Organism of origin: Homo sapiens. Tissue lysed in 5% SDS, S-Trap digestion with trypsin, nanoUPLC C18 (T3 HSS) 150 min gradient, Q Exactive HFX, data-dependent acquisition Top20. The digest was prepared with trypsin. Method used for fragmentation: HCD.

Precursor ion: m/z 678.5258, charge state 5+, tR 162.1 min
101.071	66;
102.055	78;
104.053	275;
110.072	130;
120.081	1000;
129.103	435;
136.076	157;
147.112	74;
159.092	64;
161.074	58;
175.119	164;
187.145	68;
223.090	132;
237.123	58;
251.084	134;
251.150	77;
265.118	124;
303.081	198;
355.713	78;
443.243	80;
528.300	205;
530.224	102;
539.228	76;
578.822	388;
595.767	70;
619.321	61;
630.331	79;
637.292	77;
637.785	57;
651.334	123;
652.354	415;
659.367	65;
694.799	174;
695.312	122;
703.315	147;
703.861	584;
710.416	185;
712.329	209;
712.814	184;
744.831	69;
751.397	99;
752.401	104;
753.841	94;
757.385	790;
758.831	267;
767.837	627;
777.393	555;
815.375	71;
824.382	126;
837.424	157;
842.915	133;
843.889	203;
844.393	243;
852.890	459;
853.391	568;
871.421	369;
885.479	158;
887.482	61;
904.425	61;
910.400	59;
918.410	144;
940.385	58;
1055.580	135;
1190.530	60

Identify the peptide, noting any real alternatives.
EGSTHNWQHITDQIGMFCFTGLKPEQVER
Certainty: 0.99

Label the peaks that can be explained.
175.119: y1 | 757.385: y6 | 885.479: y7 | 443.243: y7^2 | 1055.580: y9 | 528.300: y9^2 | 578.822: y10^2 | 652.354: y11^2 | 703.861: y12^2 | 777.393: y13^2 | 842.915: y14^2 | 871.421: y15^2 | 940.385: b8 | 539.228: b9^2 | 1190.530: b10 | 595.767: b10^2 | 767.837: b13^2 | 824.382: b14^2 | 852.890: b15^2 | 918.410: b16^2 | 530.224: b9-18^2 | 637.292: b11-18^2 | 637.785: b11-17^2 | 694.799: b12-18^2 | 758.831: b13-18^2 | 815.375: b14-18^2 | 843.889: b15-18^2 | 102.055: a1 | 223.090: internal FC-28 | 251.084: internal FC | 251.150: internal HI | 101.071: Q immonium | 104.053: M immonium | 110.072: H immonium | 120.081: F immonium | 159.092: W immonium | 844.393: b15-18^2 iso1 | 853.391: b15^2 iso1

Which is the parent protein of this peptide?
Aspartate aminotransferase, mitochondrial (GOT2, P00505), residues 365 to 393.

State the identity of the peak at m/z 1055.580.
m/z 1055.580 is due to y9, that is, the last 9 residues (GLKPEQVER), charge 1+.